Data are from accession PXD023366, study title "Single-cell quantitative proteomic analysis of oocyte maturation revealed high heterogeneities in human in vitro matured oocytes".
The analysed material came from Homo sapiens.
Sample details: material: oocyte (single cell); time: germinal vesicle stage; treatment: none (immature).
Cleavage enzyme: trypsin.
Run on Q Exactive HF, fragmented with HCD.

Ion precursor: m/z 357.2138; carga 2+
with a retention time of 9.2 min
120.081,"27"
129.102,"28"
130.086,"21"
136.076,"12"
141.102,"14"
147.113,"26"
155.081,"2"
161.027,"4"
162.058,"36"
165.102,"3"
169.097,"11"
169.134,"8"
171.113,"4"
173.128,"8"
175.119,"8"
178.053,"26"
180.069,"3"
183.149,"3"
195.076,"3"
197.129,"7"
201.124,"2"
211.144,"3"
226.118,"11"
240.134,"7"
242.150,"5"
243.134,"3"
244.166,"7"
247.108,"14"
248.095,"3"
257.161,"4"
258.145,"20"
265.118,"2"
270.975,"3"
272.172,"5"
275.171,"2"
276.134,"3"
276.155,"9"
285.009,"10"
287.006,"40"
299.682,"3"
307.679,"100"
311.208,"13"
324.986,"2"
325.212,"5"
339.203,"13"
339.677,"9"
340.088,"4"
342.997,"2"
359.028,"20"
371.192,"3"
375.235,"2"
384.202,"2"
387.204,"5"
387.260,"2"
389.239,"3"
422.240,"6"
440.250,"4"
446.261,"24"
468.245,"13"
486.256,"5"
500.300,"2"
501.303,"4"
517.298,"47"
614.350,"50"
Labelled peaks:
y1-18: 129.102
y1-17: 130.086
internal PA-28: 141.102
y1: 147.113
internal PA: 169.097
a2: 169.134
internal GL: 171.113
b2: 197.129
internal PAG: 226.118
internal AGL: 242.150
internal LE: 243.134
y2-18: 258.145
y2: 276.155
y6^2: 307.679
internal PAGL: 339.203
internal AGLE: 371.192
y3: 389.239
y4: 446.261
internal PAGLE: 468.245
y5: 517.298
y6: 614.350
Peptide: VPAGLEK, probability 0.99
Mods: none | Chemical formula: C32H56N8O10 | Mass error: +1.5 ppm | Explained intensity: 56% | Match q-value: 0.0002 | Observed mass: 712.413 Da | Residues the ladder does not order: none